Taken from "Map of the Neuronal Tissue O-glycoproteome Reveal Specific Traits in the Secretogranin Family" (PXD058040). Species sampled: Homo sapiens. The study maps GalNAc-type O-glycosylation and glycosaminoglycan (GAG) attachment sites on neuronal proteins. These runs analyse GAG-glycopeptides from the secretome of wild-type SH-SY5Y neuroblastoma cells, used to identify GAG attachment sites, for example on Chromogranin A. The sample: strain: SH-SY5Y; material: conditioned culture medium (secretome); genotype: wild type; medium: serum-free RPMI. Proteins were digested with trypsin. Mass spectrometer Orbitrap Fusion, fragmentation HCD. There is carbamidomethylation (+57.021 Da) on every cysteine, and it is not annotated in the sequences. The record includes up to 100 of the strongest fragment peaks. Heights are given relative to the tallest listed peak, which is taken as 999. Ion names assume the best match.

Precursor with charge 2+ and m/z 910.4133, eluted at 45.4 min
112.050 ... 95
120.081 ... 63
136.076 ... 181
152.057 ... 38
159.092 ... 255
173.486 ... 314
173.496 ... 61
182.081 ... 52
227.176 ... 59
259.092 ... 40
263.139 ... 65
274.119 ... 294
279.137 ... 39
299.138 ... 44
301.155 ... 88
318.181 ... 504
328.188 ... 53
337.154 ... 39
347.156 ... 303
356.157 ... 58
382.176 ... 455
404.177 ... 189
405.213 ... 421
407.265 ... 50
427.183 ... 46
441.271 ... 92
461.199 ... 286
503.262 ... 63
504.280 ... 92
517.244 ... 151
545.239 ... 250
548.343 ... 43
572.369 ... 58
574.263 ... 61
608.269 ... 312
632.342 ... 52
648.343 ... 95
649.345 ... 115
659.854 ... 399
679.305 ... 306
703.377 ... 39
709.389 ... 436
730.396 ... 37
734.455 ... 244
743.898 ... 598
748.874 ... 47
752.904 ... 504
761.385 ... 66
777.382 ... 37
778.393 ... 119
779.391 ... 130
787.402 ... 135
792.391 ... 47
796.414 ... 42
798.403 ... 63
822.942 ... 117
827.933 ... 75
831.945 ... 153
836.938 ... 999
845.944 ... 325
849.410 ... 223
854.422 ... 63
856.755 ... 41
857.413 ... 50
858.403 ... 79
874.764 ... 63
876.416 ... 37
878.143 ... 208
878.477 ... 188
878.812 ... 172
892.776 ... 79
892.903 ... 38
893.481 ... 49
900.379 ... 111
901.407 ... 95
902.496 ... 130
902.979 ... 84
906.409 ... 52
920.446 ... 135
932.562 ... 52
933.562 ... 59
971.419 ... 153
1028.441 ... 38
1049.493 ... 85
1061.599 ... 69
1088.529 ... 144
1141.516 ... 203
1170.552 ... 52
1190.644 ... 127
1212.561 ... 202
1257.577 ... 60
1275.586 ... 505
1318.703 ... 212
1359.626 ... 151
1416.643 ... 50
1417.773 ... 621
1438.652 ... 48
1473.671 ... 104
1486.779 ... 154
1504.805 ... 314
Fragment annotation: y4 = 347.156; y5 = 404.177; y6 = 461.199; y7 = 608.269; y8 = 679.305; y9 = 792.391; y10 = 849.410; y11 = 920.446; y12 = 1049.493; y14 = 1275.586; y15 = 1438.652; b3 = 382.176; b4 = 545.239; b7 = 900.379; b8 = 971.419; b9 = 1028.441; b10 = 1141.516; b11 = 1212.561; b12 = 1359.626; b13 = 1416.643; b14 = 1473.671; y14-18 = 1257.577; a4 = 517.244; prec-18(2+) = 901.407; internal-PEEA = 427.183; imm(F) = 120.081; imm(Y) = 136.076
Likeliest peptide: AFYYPEEAGLAFGGPGSS
Estimated confidence: 99%
PTMs: none; Molecular formula: C85H114N18O27; Calculated mass: 1818.8101 Da; Precursor mass error: +1.1 ppm; Share of listed intensity explained: 30%; Bonds covered: 11 of 17; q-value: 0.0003; Species: Homo sapiens; Observed mass: 1818.812 Da; Peptide ends: one end was not made by the enzyme